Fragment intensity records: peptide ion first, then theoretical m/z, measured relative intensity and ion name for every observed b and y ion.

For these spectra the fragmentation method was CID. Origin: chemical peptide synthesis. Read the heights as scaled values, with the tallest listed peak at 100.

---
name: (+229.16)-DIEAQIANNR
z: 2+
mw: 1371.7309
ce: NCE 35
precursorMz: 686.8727
msms:
  - [1198.627, 12, "b9"]
  - [1084.584, 8, "b8"]
  - [1028.548, 35, "y9"]
  - [970.541, 21, "b7"]
  - [915.464, 30, "y8"]
  - [899.504, 32, "b6"]
  - [786.422, 100, "y7"]
  - [715.385, 9, "y6"]
  - [658.361, 18, "b4"]
  - [587.326, 58, "y5"]
  - [474.242, 11, "y4"]
  - [458.281, 16, "b2"]
  - [403.205, 3, "y3"]
  - [393.713, 1, "y7^2"]
  - [345.197, 39, "b1"]
  - [289.162, 2, "y2"]

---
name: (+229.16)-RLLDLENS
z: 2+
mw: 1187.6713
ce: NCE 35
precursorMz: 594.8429
msms:
  - [969.593, 12, "b6"]
  - [840.550, 5, "b5"]
  - [727.466, 22, "b4"]
  - [612.439, 5, "b3"]
  - [577.246, 11, "y5"]
  - [542.322, 37, "b7^2"]
  - [499.355, 2, "b2"]
  - [485.300, 60, "b6^2"]
  - [462.219, 3, "y4"]
  - [420.779, 12, "b5^2"]
  - [386.271, 4, "b1"]
  - [364.237, 100, "b4^2"]
  - [220.093, 3, "y2"]

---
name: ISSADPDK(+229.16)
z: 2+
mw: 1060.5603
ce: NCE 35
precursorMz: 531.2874
msms:
  - [861.452, 5, "y6"]
  - [774.419, 5, "y5"]
  - [703.382, 23, "y4"]
  - [686.299, 2, "b7"]
  - [588.355, 100, "y3"]
  - [491.303, 5, "y2"]
  - [474.745, 19, "y7^2"]
  - [474.219, 61, "b5"]
  - [431.229, 14, "y6^2"]
  - [376.276, 7, "y1"]
  - [359.193, 3, "b4"]
  - [352.195, 8, "y4^2"]
  - [288.155, 1, "b3"]
  - [201.123, 2, "b2"]

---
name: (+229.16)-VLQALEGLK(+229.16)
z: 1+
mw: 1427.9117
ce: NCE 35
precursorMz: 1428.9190
msms:
  - [1100.688, 69, "y8"]
  - [1053.651, 97, "b8"]
  - [987.604, 20, "y7"]
  - [940.567, 96, "b7"]
  - [883.545, 100, "b6"]
  - [859.545, 34, "y6"]
  - [788.508, 25, "y5"]
  - [754.502, 54, "b5"]
  - [675.424, 26, "y4"]
  - [641.418, 51, "b4"]
  - [570.381, 35, "b3"]
  - [546.381, 53, "y3"]
  - [489.360, 6, "y2"]
  - [442.323, 8, "b2"]

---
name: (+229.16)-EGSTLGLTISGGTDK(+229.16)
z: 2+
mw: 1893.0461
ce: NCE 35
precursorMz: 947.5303
msms:
  - [1535.848, 7, "y14"]
  - [1518.785, 26, "b14"]
  - [1478.826, 1, "y13"]
  - [1403.758, 2, "b13"]
  - [1391.794, 5, "y12"]
  - [1302.710, 2, "b12"]
  - [1290.747, 10, "y11"]
  - [1245.689, 3, "b11"]
  - [1188.667, 12, "b10"]
  - [1177.663, 41, "y10"]
  - [1120.641, 12, "y9"]
  - [1101.635, 15, "b9"]
  - [1007.557, 44, "y8"]
  - [988.551, 28, "b8"]
  - [906.509, 32, "y7"]
  - [887.504, 49, "b7"]
  - [793.425, 79, "y6"]
  - [774.419, 44, "b6"]
  - [717.398, 42, "b5"]
  - [706.393, 34, "y5"]
  - [649.372, 14, "y4"]
  - [645.877, 3, "y11^2"]
  - [604.314, 37, "b4"]
  - [592.350, 6, "y3"]
  - [560.824, 7, "y9^2"]
  - [504.282, 8, "y8^2"]
  - [503.266, 17, "b3"]
  - [491.303, 8, "y2"]
  - [416.234, 8, "b2"]
  - [376.276, 100, "y1"]
  - [359.213, 19, "b1"]

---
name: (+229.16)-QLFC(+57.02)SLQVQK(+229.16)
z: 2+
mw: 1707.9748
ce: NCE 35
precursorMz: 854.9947
msms:
  - [1351.760, 89, "y9"]
  - [1333.714, 42, "b9"]
  - [1238.677, 95, "y8"]
  - [1205.655, 64, "b8"]
  - [1106.587, 97, "b7"]
  - [1091.608, 100, "y7"]
  - [978.528, 47, "b6"]
  - [931.577, 69, "y6"]
  - [865.444, 33, "b5"]
  - [844.545, 19, "y5"]
  - [778.412, 46, "b4"]
  - [731.461, 65, "y4"]
  - [619.842, 15, "y8^2"]
  - [618.381, 64, "b3"]
  - [603.403, 76, "y3"]
  - [504.334, 74, "y2"]
  - [471.313, 83, "b2"]
  - [376.276, 62, "y1"]
  - [358.229, 95, "b1"]

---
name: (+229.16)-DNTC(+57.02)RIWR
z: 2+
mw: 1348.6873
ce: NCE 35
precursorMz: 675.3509
msms:
  - [1175.583, 13, "b7"]
  - [1005.505, 10, "y7"]
  - [989.504, 2, "b6"]
  - [876.419, 4, "b5"]
  - [790.414, 2, "y5"]
  - [720.318, 2, "b4"]
  - [630.383, 37, "y4"]
  - [588.295, 24, "b7^2"]
  - [560.288, 19, "b3"]
  - [503.256, 100, "y7^2"]
  - [495.255, 8, "b6^2"]
  - [474.282, 9, "y3"]
  - [459.240, 3, "b2"]
  - [446.235, 10, "y6^2"]
  - [438.713, 9, "b5^2"]
  - [361.198, 6, "y2"]
  - [345.197, 17, "b1"]
  - [315.695, 3, "y4^2"]

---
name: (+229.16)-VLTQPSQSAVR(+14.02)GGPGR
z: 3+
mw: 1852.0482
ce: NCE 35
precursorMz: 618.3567
msms:
  - [1240.710, 4, "b10"]
  - [1182.634, 2, "y12"]
  - [1141.641, 4, "b9"]
  - [1070.604, 3, "b8"]
  - [983.572, 5, "b7"]
  - [870.490, 2, "y9"]
  - [855.514, 14, "b6"]
  - [839.976, 69, "b15^2"]
  - [811.465, 6, "b14^2"]
  - [783.458, 2, "y8"]
  - [768.482, 3, "b5"]
  - [762.938, 79, "b13^2"]
  - [734.428, 7, "b12^2"]
  - [712.421, 2, "y7"]
  - [706.374, 53, "y14^2"]
  - [671.429, 100, "b4"]
  - [655.850, 10, "y13^2"]
  - [591.821, 48, "y12^2"]
  - [543.370, 29, "b3"]
  - [499.778, 9, "y10^2"]
  - [443.236, 54, "y5"]
  - [442.323, 30, "b2"]
  - [435.749, 2, "y9^2"]
  - [392.233, 4, "y8^2"]
  - [386.215, 11, "y4"]
  - [356.714, 2, "y7^2"]
  - [329.239, 39, "b1"]
  - [307.180, 2, "y6^2"]
  - [175.119, 1, "y1"]

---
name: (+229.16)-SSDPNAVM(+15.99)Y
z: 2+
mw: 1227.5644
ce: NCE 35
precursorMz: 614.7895
msms:
  - [1047.498, 3, "b8"]
  - [900.462, 100, "b7"]
  - [801.394, 24, "b6"]
  - [730.357, 8, "b5"]
  - [710.318, 6, "y6"]
  - [519.261, 9, "b3"]
  - [499.222, 3, "y4"]
  - [428.185, 14, "y3"]
  - [329.117, 58, "y2"]